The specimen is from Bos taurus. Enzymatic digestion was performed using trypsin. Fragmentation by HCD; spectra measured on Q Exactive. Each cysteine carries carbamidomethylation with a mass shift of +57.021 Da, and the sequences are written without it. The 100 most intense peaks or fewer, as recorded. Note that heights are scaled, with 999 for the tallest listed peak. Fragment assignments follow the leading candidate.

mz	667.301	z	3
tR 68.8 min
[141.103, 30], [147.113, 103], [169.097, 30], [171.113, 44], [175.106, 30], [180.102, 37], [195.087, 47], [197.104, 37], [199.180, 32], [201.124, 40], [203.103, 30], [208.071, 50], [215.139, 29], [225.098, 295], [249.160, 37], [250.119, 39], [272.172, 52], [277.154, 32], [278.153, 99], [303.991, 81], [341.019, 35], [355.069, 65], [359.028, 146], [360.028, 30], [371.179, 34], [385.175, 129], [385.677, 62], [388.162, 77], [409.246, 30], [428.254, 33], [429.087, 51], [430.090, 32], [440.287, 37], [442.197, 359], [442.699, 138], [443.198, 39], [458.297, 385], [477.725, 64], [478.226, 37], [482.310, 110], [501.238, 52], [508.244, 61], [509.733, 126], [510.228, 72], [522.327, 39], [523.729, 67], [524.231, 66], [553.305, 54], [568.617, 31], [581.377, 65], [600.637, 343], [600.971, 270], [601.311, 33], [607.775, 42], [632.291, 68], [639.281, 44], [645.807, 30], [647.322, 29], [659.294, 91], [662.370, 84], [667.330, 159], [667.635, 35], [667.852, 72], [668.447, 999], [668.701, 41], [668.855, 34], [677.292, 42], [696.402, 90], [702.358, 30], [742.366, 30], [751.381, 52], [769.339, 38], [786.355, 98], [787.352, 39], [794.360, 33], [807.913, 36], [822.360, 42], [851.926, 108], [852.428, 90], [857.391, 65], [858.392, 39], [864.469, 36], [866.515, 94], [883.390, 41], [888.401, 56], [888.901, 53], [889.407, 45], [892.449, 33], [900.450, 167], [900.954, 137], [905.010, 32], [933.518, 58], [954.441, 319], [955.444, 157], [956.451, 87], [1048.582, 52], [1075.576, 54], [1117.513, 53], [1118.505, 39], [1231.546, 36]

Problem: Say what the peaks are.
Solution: y1 at 147.113, a2 at 197.104, b2 at 225.098, y2 at 278.153, b6^2 at 385.175, b6^2 isotope at 385.677, b3 at 388.162, b7^2 at 442.197, b7^2 isotope at 442.699, b7^2 2nd isotope at 443.198, y8^2 at 477.725, y8^2 isotope at 478.226, b4 at 501.238, y4 at 508.244, b8^2 at 523.729, b8^2 isotope at 524.231, b10^2 at 607.775, b5 at 632.291, y5 at 639.281, internal-PAFMTE at 677.292, b6 at 769.339, y6 at 786.355, y6 isotope at 787.352, y7 at 857.391, y7 isotope at 858.392, b7 at 883.390, y14^2 at 888.401, y14^2 isotope at 888.901, y14^2 2nd isotope at 889.407, y8 at 954.441, y8 isotope at 955.444, y8 2nd isotope at 956.451, y9 at 1117.513, y10 at 1231.546

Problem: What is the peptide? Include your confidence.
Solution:
  SHYLMHNYPAFMTEMK [99%]

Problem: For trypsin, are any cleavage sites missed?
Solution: No missed sites.

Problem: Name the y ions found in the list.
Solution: y1, y2, y4, y5, y6, y7, y8, y9, y10 and y14.

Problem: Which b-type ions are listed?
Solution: b2, b3, b4, b5, b6, b7, b8 and b10.

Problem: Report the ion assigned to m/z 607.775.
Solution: Identity of m/z 607.775: b10^2 - the first 10 residues (SHYLMHNYPA), charge 2+.